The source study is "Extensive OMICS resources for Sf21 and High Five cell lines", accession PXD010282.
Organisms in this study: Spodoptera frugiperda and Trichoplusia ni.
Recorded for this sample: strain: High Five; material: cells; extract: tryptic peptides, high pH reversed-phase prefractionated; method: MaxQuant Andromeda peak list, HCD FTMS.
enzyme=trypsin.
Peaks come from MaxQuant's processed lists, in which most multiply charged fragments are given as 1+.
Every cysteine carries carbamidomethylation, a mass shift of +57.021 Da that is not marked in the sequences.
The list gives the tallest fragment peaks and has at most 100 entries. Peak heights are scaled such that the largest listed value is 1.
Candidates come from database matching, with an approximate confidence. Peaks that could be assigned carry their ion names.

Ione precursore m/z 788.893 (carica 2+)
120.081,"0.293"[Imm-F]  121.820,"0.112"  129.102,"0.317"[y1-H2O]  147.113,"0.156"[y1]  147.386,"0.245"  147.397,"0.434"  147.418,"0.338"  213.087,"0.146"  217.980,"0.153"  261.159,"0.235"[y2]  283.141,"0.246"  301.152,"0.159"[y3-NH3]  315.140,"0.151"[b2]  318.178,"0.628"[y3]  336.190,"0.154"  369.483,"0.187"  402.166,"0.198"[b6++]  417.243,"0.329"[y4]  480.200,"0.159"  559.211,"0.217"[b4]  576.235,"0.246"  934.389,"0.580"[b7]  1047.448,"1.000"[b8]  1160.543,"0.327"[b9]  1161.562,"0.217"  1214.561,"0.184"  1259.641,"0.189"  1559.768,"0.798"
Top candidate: [Carbamyl]-DRDEFPMLLVGNK
Reliability: fair, 80%
Precursor neutral mass: 1575.771 Da